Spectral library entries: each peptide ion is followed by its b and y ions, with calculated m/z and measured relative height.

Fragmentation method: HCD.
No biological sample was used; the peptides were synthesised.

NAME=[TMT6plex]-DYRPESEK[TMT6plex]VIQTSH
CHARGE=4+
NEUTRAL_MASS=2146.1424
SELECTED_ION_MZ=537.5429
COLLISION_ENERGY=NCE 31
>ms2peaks
664.698 | 100 b(13)+++
156.077 | 89 y(1)+
602.005 | 85 b(11)+++
601.658 | 61 y(13)+++
345.197 | 44 b(1)+
635.688 | 41 b(12)+++
559.319 | 19 b(10)+++
664.362 | 17 b(3)+
243.109 | 14 y(2)+
521.624 | 13 b(9)+++
332.684 | 9 b(3)++
344.156 | 5 y(3)+
488.601 | 5 b(8)+++
629.354 | 5 y(9)++
742.401 | 5 y(11)++
445.732 | 2 b(5)++
495.270 | 2 y(11)+++
508.260 | 2 b(2)+
553.769 | 2 b(7)++
472.215 | 1 y(4)+
585.299 | 1 y(5)+
838.475 | 1 b(10)++
//

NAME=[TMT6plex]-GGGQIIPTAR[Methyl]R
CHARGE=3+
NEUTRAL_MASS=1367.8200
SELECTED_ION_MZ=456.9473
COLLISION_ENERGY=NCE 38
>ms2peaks
529.293 | 100 b(4)+
614.373 | 49 y(5)+
642.377 | 37 b(5)+
307.690 | 24 y(5)++
175.119 | 19 y(1)+
401.235 | 12 b(3)+
364.232 | 4 y(6)++
755.461 | 4 b(6)+
517.320 | 3 y(4)+
727.457 | 3 y(6)+
344.213 | 2 b(2)+
597.861 | 2 b(10)++
416.273 | 1 y(3)+
//

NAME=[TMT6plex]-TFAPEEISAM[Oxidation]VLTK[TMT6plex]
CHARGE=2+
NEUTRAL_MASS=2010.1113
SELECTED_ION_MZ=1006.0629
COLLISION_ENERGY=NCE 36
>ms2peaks
549.323 | 100 b(3)+
478.286 | 66 b(2)+
331.218 | 38 b(1)+
904.461 | 38 b(6)+
376.276 | 37 y(1)+
477.323 | 34 y(2)+
590.407 | 31 y(3)+
1017.545 | 20 b(7)+
689.476 | 17 y(4)+
775.419 | 14 b(5)+
1462.802 | 13 y(11)+
1175.615 | 12 b(9)+
1104.578 | 11 b(8)+
994.580 | 7 y(7)+
836.511 | 4 y(5)+
1322.650 | 4 b(10)+
1533.840 | 4 y(12)+
646.376 | 2 b(4)+
731.905 | 2 y(11)++
907.548 | 2 y(6)+
1107.665 | 2 y(8)+
1236.707 | 2 y(9)+
1534.802 | 2 b(12)+
//